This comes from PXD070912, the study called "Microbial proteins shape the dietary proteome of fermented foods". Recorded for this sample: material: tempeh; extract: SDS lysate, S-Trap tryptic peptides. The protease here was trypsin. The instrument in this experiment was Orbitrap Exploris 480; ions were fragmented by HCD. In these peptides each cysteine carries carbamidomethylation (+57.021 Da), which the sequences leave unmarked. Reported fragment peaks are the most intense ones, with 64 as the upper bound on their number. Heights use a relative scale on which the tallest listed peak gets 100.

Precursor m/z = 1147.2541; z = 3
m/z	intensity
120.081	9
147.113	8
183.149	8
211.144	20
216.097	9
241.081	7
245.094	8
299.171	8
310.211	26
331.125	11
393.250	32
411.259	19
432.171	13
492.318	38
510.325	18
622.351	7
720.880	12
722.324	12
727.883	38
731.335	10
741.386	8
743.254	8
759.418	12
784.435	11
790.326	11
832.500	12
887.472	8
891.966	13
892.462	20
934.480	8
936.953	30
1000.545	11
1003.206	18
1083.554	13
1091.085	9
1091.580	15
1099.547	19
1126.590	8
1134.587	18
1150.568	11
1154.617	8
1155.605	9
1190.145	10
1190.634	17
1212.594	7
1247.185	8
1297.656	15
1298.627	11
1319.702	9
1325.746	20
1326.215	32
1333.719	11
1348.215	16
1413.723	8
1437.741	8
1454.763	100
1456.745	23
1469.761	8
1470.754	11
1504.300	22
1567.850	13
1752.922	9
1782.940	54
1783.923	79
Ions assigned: [(120.081, "Imm-F"), (147.113, "y1"), (216.097, "b2"), (299.171, "int(LNA)"), (331.125, "b3"), (432.171, "b4"), (622.351, "y5"), (727.883, "y12²⁺"), (759.418, "y6"), (784.435, "y13²⁺"), (887.472, "y7"), (1000.545, "y8"), (1091.085, "y19²⁺"), (1091.580, "y19²⁺ iso1"), (1126.590, "y20²⁺"), (1190.634, "y22²⁺"), (1247.185, "y23²⁺"), (1326.215, "y25²⁺"), (1437.741, "y12-NH3"), (1454.763, "y12"), (1567.850, "y13"), (1752.922, "y15")]
Putative IDs:
1. TNDTPM[Oxidation]IGTLAGAN[Deamidated]SLLNALPEEVIQHTFNLK | probable
Modified residues: oxidation on M6 and deamidation on N14
Molecular formula: C150H243N39O51S
Precursor neutral mass: 3438.740 Da
Residues whose order the peaks leave open: T1-N2, P5-I7, G8-T9, A11-G12, N14-L17, N18-A19, P21-V24, T28-L31